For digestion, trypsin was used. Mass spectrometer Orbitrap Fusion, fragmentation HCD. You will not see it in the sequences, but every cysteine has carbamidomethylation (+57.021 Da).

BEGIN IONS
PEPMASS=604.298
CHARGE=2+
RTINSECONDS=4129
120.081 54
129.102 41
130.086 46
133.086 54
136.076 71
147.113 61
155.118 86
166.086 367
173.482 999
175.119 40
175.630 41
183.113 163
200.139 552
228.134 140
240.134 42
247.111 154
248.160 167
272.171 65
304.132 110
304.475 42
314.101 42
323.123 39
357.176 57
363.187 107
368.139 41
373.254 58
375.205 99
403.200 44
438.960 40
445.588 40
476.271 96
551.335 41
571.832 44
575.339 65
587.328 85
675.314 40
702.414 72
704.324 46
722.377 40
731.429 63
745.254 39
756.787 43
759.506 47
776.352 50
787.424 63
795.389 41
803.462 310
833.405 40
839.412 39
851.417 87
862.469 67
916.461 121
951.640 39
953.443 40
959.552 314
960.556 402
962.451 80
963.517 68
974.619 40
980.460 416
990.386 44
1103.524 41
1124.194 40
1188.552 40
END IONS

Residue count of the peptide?
The peptide is 10 residues long.

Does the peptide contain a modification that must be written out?
Yes. Modification entry: oxidation on M5.

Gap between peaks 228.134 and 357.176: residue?
Gap 129.042: glutamate (E), residue mass 129.043.

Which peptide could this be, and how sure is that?
NLEEM(+15.99)VLDTK, probability 99%

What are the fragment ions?
129.10 -> y1-18; 130.09 -> y1-17; 147.11 -> y1; 200.14 -> a2; 228.13 -> b2; 248.16 -> y2; 357.18 -> b3; 363.19 -> y3; 476.27 -> y4; 575.34 -> y5; 722.38 -> y6; 833.41 -> y7-18; 851.42 -> y7; 916.46 -> y8-64; 962.45 -> y8-18; 980.46 -> y8
Likely co-fragmented peptide: VM(+15.99)GVTTLDVVR, 2+, precursor 603.33. Ions: 175.12 -> y1; 247.11 -> b2; 304.13 -> b3; 373.25 -> y3; 403.20 -> b4; 702.41 -> y6; 803.46 -> y7; 959.55 -> y9